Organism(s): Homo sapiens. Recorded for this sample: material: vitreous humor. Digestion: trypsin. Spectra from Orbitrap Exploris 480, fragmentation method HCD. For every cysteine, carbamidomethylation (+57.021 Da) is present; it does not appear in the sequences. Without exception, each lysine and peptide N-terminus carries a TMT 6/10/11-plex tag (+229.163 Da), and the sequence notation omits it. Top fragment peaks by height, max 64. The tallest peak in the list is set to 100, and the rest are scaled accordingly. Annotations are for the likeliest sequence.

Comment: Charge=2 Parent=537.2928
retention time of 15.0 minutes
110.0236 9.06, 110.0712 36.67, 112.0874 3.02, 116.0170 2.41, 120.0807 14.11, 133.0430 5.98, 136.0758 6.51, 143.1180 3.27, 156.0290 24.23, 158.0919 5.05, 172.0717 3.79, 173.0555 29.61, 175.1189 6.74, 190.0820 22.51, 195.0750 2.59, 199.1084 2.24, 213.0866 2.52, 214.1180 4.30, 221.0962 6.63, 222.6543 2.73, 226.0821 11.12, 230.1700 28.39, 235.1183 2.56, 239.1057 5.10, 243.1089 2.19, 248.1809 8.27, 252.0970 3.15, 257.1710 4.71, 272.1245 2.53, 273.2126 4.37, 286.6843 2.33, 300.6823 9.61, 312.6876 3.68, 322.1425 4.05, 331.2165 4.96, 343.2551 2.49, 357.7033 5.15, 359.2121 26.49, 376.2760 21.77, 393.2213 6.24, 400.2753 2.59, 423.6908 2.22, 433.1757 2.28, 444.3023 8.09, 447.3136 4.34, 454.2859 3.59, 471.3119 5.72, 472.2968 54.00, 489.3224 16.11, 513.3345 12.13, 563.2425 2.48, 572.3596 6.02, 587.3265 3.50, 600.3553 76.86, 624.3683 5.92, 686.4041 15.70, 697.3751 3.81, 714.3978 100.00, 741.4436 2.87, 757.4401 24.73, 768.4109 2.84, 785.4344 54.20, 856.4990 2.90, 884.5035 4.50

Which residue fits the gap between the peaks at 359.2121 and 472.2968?
Here the gap is 113.0847, a match for leucine or isoleucine (L/I) with its residue mass of 113.0841.

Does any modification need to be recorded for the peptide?
No, none to report.

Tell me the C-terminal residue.
That is glycine (G).

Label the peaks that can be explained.
190.0820 = y2 | 359.2121 = b1 | 472.2968 = b2 | 600.3553 = b3 | 714.3978 = b4 | 785.4344 = b5 | 884.5035 = b6 | 172.0717 = y2-H2O | 173.0555 = y2-NH3 | 272.1245 = y3-NH3 | 454.2859 = b2-H2O | 697.3751 = b4-NH3 | 768.4109 = b5-NH3 | 331.2165 = a1 | 444.3023 = a2 | 572.3596 = a3 | 686.4041 = a4 | 757.4401 = a5 | 214.1180 = VN internal | 243.1089 = QN internal | 230.1700 = cleaved tag

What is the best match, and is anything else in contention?
EIQNAVNG (0.99)

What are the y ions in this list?
y2.